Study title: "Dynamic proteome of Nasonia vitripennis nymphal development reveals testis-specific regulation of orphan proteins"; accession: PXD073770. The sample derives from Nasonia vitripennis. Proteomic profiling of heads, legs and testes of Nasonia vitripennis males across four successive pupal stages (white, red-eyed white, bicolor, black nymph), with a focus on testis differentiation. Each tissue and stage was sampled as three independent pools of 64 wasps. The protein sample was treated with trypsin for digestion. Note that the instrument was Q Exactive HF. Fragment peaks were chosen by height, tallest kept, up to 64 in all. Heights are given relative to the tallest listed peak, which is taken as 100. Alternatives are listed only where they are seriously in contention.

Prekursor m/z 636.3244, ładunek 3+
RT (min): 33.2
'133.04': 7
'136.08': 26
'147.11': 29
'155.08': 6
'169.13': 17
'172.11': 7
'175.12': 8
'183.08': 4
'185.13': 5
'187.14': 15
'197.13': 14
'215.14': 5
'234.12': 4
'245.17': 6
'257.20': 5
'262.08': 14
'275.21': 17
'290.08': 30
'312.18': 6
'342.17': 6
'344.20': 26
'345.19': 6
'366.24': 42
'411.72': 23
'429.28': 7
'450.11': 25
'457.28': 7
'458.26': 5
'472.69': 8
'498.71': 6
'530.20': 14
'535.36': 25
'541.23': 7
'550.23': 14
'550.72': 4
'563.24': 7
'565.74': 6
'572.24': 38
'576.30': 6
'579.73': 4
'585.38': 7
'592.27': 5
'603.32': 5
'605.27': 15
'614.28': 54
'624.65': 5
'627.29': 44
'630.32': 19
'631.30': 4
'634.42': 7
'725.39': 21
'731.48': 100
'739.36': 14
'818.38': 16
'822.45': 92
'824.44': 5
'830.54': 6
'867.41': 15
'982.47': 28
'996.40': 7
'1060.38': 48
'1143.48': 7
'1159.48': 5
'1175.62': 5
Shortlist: {"QAEM[+15.9949]QKDDDVPVFIKK": "90%"}
PTMs: oxidation on M4 | Molecular formula: C83H135N21O28S | Calculated monoisotopic mass: 1905.9506 Da | Precursor error: +0.4 ppm | Matched intensity: 36% | Cleavages seen: 7 of 15 | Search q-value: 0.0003 | Measured neutral mass: 1905.951 Da
Labelled peaks: y1 at 147.11, a2 at 172.11, b2-NH3 at 183.08, y2-H2O at 257.20, y2 at 275.21, int. PVF at 344.20, y6++ at 366.24, int. PVFI at 457.28, b8-H2O++ at 472.69, b9-H2O++ at 530.20, y4 at 535.36, b10-H2O++ at 579.73, int. PVFIK at 585.38, precursor-H2O+++ at 630.32, y5 at 634.42, y6 at 731.48, y7 at 830.54, b9-NH3 at 1060.38, y10 at 1175.62